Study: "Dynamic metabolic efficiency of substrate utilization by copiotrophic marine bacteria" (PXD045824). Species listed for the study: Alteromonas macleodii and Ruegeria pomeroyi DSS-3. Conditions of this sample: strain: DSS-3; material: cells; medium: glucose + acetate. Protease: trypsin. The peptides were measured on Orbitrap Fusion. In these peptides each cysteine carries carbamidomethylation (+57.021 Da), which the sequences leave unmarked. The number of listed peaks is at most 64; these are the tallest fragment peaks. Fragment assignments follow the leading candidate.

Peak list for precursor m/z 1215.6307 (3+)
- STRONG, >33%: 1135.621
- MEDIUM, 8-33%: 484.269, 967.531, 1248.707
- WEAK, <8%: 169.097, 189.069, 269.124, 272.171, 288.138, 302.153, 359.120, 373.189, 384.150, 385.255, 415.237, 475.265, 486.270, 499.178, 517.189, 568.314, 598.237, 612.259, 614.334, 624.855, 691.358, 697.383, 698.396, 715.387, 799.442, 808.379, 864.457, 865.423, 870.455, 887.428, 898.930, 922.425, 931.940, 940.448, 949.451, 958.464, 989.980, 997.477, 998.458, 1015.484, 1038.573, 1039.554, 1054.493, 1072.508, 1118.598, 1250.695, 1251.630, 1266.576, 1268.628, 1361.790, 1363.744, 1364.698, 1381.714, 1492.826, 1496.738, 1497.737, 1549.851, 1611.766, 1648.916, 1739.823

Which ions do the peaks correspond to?
y2 +PR: 272.171
y3 +L: 385.255
y6 +GQQ: 698.396
y7 +T: 799.442
y9 +PA: 967.531
y9^2: 484.269
y10 +A: 1038.573
y11 +P: 1135.621
y11^2: 568.314
y12 +L: 1248.707
y12^2: 624.855
y13 +L: 1361.790
y14 +M: 1492.826
y15 +G: 1549.851
y16 +V: 1648.916
b4: 415.237
b5 +A: 486.270
b6 +Q: 614.334
b7 +T: 715.387
b9 +GD: 887.428
b10 +A: 958.464
b11 +G: 1015.484
b12 +G: 1072.508
b14 +PV: 1268.628
b15 +I: 1381.714
b16 +D: 1496.738
b17 +D: 1611.766
b18 +Q: 1739.823
y9-H2O^2: 475.265
y11-NH3: 1118.598
b10-H2O: 940.448
b11-H2O: 997.477
b11-NH3: 998.458
b12-H2O: 1054.493
b15-NH3: 1364.698
int. PA: 169.097
int. GM: 189.069
int. VGM: 288.138
int. GLM: 302.153
int. DDQ: 359.120
int. GLMA: 373.189
b16 13C: 1497.737

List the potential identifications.
LGLMAQTGDAGGPVIDDQGTVVGMLLPAPATGQQLPR
ID confidence: 0.98

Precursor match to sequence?
The calculated m/z is 1215.6307, so the error is 0.0 ppm.

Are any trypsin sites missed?
No, none.

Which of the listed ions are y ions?
y2, y3, y6, y7, y9, y10, y11, y12, y13, y14, y15 and y16.

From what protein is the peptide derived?
Peptidoglycan binding domain protein (SPO1354, Q5LTQ9, Ruegeria pomeroyi), residues 552 to 588.